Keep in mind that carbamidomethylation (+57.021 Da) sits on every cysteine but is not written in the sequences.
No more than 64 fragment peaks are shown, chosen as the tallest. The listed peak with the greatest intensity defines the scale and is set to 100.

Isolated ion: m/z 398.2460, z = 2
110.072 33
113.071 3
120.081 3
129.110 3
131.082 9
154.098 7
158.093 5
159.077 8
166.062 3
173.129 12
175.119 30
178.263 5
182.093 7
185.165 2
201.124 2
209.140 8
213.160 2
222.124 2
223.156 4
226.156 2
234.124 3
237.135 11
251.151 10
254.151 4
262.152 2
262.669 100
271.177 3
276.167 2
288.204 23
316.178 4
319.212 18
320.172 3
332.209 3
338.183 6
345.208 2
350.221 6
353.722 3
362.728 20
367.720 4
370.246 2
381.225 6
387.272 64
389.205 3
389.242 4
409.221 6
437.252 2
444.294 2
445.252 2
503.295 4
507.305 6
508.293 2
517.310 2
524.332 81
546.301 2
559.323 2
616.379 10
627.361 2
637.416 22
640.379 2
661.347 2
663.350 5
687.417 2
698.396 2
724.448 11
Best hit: ASLHVIR
Confidence in the match: secure, 99%
Chemical formula: C35H62N12O9 | Error: +1.5 ppm | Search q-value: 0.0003 | Protein's organism: Rhizobium etli | Neutral mass: 794.477 Da
Matched peaks: 110.072 = H immonium | 131.082 = a2 | 158.093 = y1-NH3 | 159.077 = b2 | 173.129 = int(SL-CO) | 175.119 = y1 | 185.165 = int(VI-CO) | 201.124 = int(SL) | 209.140 = int(HV-CO) | 213.160 = int(VI) | 223.156 = int(LH-CO) | 237.135 = int(HV) | 251.151 = int(LH) | 254.151 = b3-H2O | 262.669 = y4 2+ | 271.177 = y2-NH3 | 288.204 = y2 | 319.212 = y5 2+ | 320.172 = int(SLH-H2O) | 338.183 = int(SLH) | 350.221 = int(LHV) | 353.722 = y6-H2O 2+ | 362.728 = y6 2+ | 370.246 = y3-NH3 | 381.225 = a4 | 387.272 = y3 | 389.242 = precursor-H2O 2+ | 409.221 = b4 | 437.252 = int(SLHV) | 507.305 = y4-NH3 | 508.293 = b5 | 524.332 = y4 | 637.416 = y5 | 724.448 = y6

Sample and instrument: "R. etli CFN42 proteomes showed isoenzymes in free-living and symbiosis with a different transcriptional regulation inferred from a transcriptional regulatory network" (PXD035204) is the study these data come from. Sample source (organism): Rhizobium etli CFN 42. Conditions of this sample: strain: CFN42; material: free-living cells; setting: free-living culture; time: 6 h growth; medium: minimal medium with ammonium chloride and succinate. The enzyme used for digestion was trypsin. The mass spectrometer used was LTQ, with HCD as the fragmentation method.